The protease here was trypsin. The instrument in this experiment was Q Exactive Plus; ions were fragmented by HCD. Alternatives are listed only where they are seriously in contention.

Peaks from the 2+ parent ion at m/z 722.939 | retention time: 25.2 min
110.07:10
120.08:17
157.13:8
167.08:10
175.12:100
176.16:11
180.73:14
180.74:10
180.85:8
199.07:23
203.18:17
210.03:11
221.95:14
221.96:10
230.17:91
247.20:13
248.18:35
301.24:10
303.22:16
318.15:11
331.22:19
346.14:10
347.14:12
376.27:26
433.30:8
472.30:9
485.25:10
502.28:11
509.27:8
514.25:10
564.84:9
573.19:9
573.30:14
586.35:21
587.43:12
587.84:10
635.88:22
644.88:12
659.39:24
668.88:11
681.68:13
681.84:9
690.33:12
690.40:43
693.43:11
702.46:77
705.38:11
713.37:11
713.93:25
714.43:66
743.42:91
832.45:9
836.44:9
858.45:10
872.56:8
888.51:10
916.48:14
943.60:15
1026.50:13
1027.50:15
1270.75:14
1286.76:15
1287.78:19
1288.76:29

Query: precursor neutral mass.
1443.863 Da, where the mass equals 2 times (m/z − 1.00728).

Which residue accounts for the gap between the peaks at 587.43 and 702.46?
Gap: 115.03 | Match: asparagine (N) with deamidation | Residue mass: 115.03

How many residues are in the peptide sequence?
A total of 9 residues.

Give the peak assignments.
- 175.12: y1
- 230.17: cleaved tag
- 472.30: b5(2+)
- 485.25: y4-17
- 502.28: y4
- 586.35: b7(2+)
- 587.43: b1
- 635.88: b8(2+)
- 702.46: b2
- 713.93: p-18(2+)
- 714.43: p-17(2+)
- 743.42: y7
- 858.45: y8
- 872.56: b4
- 943.60: b5
- 1270.75: b8

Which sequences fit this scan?
[TMT6plex]-K[TMT6plex]N[Deamidated]GIAPMVR
Probability: 99%